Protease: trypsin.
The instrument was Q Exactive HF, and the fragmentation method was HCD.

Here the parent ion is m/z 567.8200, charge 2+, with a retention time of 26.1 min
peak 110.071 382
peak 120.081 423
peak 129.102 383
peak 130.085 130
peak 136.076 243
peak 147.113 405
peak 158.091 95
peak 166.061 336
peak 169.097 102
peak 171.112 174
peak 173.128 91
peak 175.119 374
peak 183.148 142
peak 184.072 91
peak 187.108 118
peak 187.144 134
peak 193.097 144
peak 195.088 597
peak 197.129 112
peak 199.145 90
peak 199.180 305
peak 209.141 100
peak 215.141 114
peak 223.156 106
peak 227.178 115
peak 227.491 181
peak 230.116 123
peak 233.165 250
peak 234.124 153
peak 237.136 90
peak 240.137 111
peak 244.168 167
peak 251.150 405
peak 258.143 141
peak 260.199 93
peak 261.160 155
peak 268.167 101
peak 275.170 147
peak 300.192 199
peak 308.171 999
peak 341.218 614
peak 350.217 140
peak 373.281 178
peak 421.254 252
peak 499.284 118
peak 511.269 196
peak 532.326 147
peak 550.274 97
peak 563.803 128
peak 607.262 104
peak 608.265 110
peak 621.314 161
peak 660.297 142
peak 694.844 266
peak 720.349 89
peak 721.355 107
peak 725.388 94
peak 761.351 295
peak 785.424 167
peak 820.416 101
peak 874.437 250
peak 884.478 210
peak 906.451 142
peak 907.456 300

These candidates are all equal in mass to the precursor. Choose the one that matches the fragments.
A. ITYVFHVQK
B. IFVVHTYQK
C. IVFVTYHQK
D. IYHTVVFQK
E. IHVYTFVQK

Answer: E
b and y ion matches: 4 for A, 4 for B, 3 for C, 4 for D and 8 for E.

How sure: 0.99
Assigned peaks: 120.081 [immonium F], 251.150 [b2], 147.113 [y1], 129.102 [y1-18], 110.071 [immonium H], 136.076 [immonium Y], 884.478 [y7], 511.269 [y8^2+], 785.424 [y6], 261.160 [y4^2+], 275.170 [y2], 258.143 [y2-17], 350.217 [b3], 130.085 [y1-17], 223.156 [a2]